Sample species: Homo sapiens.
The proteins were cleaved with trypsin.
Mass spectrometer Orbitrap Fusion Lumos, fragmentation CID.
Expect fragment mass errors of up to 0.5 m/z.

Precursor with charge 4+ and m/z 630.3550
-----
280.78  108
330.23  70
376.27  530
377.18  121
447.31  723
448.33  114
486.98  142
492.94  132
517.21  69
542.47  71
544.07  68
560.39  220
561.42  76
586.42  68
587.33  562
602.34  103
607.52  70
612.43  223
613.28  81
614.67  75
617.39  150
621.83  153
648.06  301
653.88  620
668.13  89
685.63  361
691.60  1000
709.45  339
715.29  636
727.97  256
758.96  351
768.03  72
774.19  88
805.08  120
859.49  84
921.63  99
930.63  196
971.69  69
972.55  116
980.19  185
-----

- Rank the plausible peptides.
  1. [+229.1629]-TWGADVINM[+15.9949]TTVPEVVLAK[+229.1629] - firm

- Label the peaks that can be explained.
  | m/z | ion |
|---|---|
| 447.31 | y2 |
| 376.27 | y1 |
| 758.96 | b12-H2O^2+ |
| 709.45 | b11-H2O^2+ |
| 560.39 | y3 |
| 930.63 | b15^2+ |
| 980.19 | b16^2+ |
| 617.39 | b9^2+ or a4 |
| 486.98 | b7^2+ |
| 492.94 | y7^2+ |
| 377.18 | y1 13C |
| 972.55 | b7 |
| 448.33 | y2 13C |
| 280.78 | y3^2+ |
| 921.63 | b15-H2O^2+ |
| 668.13 | b10^2+ |
| 774.19 | y12^2+ |
| 859.49 | b6 |
| 561.42 | y3 13C |
| 768.03 | b12^2+ |
| 330.23 | y4^2+ |
| 517.21 | b2 |

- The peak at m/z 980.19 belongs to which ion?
  The peak at m/z 980.19 is b16^2+: the first 16 residues (TWGADVINMTTVPEVV), charge 2+.

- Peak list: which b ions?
  b2, b6, b7, b10, b12, b15 and b16.